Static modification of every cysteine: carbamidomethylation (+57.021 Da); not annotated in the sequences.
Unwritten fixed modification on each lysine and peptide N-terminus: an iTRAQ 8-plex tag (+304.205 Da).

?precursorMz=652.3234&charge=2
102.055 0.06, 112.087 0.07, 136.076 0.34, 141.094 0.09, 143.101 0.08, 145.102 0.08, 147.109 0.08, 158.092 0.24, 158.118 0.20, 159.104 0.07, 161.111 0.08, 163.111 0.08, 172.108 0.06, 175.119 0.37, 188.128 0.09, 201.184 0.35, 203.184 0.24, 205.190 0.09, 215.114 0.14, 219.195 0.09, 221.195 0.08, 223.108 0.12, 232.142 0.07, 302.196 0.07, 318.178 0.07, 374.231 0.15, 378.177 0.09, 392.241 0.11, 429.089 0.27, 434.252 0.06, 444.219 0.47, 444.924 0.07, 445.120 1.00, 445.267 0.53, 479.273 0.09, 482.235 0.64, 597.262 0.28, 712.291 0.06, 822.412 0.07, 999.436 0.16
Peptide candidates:
- SSIDDSYGR - 99%
Modified residues: only the fixed ones
Elemental formula: C47[13C]7H86N15[15N]O21
Mass error: -2.8 ppm
Explained intensity: 35%
Bonds covered: 7 of 8
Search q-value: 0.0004
Neutral mass: 1302.632 Da
Stretches of unproven order: S6-Y7
Fragment ions:
m/z 112.087: imm R-NH3
m/z 136.076: imm Y
m/z 158.092: y1-NH3
m/z 175.119: y1
m/z 215.114: y2-NH3
m/z 232.142: y2
m/z 378.177: y3-NH3
m/z 392.241: b1
m/z 479.273: b2
m/z 482.235: y4
m/z 597.262: y5
m/z 712.291: y6
m/z 822.412: b5

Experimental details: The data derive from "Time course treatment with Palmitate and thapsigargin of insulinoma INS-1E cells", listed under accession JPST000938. The sample under study is from Rattus rattus. The sample: material: INS-1E insulinoma cells; strain: INS-1E. Proteins were digested with trypsin. Measured on LTQ Orbitrap Velos (HCD).